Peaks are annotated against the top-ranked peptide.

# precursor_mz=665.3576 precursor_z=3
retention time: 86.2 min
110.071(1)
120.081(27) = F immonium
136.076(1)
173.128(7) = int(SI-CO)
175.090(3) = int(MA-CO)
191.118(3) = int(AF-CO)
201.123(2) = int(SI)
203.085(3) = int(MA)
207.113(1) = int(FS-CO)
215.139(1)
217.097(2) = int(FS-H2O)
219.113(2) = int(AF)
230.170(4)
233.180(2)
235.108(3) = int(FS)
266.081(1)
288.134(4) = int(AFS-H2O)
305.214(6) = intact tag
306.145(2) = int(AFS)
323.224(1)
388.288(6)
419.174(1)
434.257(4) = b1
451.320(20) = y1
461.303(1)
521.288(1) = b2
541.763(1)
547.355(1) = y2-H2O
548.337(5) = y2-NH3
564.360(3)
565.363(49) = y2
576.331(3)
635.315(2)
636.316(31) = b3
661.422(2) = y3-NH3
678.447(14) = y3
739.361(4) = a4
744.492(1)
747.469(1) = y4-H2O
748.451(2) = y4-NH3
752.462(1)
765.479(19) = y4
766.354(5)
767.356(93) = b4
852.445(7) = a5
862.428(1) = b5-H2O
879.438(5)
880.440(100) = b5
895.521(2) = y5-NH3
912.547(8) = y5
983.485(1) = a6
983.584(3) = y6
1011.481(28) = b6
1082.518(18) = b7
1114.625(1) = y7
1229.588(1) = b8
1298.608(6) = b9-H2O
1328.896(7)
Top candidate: (+304.21)-ESDMIMAFSINK(+304.21)
Reliability: 99%
Competing matches: none found
Mods: a TMTpro tag on the N-terminus and a TMTpro tag on K12 | Elemental formula: C75[13C]14H146N16[15N]4O26S2 | Monoisotopic mass: 1993.0510 Da | Mass error: +0.0 ppm | Cleavages seen: 11 of 11 | Taxon: Rattus norvegicus

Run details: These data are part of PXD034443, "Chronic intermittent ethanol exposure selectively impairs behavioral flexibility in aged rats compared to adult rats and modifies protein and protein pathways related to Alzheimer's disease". The analysed material came from Rattus norvegicus. The sample: material: hippocampus; time: aged (70 weeks old at start); tmt mix: ethanol gavage and water gavage rats; fraction: 7. Protease for the digest: trypsin. What were the spectra measured on? Q Exactive HF.